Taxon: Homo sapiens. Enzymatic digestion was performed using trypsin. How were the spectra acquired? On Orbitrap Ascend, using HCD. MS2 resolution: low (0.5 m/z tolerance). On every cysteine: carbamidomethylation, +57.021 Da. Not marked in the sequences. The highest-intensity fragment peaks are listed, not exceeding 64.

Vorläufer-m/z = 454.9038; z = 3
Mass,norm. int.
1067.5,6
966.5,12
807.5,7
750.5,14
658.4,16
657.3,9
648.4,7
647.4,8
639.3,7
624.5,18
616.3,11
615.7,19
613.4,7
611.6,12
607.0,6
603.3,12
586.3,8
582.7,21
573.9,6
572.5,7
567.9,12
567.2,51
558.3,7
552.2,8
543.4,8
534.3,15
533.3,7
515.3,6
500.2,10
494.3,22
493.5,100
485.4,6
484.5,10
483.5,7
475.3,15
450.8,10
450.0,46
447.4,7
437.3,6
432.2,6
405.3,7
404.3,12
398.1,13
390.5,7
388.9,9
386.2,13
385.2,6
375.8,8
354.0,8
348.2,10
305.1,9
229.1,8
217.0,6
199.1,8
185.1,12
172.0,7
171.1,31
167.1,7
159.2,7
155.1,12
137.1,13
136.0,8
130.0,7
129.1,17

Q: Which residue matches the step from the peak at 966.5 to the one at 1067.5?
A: gap=101.0; residue=threonine (T); residue mass=101.0

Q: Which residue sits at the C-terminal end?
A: Lysine [K].

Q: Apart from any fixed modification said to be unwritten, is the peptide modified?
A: Yes (a heavy SILAC label on K12).

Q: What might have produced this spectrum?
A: VVPTTDHIDTEK(+8)
Probability: 99%
Other possibilities: none close

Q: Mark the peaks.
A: 137.1 (y1-H2O), 155.1 (y1), 171.1 (a2), 199.1 (b2), 375.8 (y6^2 or b7^2), 385.2 (y3), 500.2 (y4), 534.3 (y9^2), 573.9 (y10-H2O^2), 582.7 (y10^2), 750.5 (y6 or b7), 966.5 (y8), 1067.5 (y9)

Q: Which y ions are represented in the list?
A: y1, y3, y4, y8, y9 and y10.

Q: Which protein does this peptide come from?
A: TIP41-like protein (TIPRL, O75663), residues 129 to 140.